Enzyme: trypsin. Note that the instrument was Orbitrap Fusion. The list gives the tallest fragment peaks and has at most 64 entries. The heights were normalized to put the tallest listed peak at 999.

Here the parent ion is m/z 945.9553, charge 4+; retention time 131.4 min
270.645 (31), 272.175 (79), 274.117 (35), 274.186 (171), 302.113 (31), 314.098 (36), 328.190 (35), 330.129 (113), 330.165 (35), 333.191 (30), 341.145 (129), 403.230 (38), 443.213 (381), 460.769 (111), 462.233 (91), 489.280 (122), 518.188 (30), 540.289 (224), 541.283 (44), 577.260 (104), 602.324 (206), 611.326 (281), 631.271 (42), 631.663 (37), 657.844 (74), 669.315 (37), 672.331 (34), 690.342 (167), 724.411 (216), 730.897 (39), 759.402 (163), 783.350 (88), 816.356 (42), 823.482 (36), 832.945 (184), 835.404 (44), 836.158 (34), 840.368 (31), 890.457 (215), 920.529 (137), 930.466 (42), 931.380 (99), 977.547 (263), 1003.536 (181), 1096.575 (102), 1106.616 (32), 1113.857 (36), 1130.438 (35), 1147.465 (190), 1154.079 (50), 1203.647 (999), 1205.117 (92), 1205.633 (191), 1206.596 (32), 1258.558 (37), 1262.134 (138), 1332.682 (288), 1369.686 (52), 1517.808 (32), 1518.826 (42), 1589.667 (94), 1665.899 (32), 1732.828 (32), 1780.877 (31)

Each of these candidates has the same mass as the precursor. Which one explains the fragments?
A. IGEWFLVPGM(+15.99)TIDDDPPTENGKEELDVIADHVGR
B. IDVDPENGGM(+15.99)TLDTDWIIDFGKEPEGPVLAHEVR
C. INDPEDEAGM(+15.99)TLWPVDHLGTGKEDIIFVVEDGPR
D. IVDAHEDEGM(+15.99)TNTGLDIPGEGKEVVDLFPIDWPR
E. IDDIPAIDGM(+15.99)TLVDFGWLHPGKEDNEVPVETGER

B, sequence IDVDPENGGM(+15.99)TLDTDWIIDFGKEPEGPVLAHEVR. Totals of matched b and y ions: 1 for A, 31 for B, 2 for C, 3 for D and 2 for E.

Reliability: confident
Assigned peaks:
270.645  y4++
274.117  internal DW-CO
274.186  y2
302.113  internal DW
328.190  b3
330.129  internal DVD
330.165  internal TLD
333.191  internal FGK
341.145  internal PEN
403.230  y3
443.213  b4
460.769  y8++
462.233  internal FGKE
489.280  y9++
518.188  internal DTDW
540.289  y4
602.324  y11++
611.326  y5
631.663  y17+++
657.844  y12-H2O++
669.315  b6
724.411  y6
730.897  y13++
759.402  y14++
783.350  b7
823.482  y7
832.945  y15++
840.368  b8
890.457  y16++
920.529  y8
977.547  y9
1003.536  y18++
1096.575  y19++
1154.079  y20++
1203.647  y11
1258.558  b12
1262.134  y22++
1332.682  y12
1517.808  y14
1589.667  b15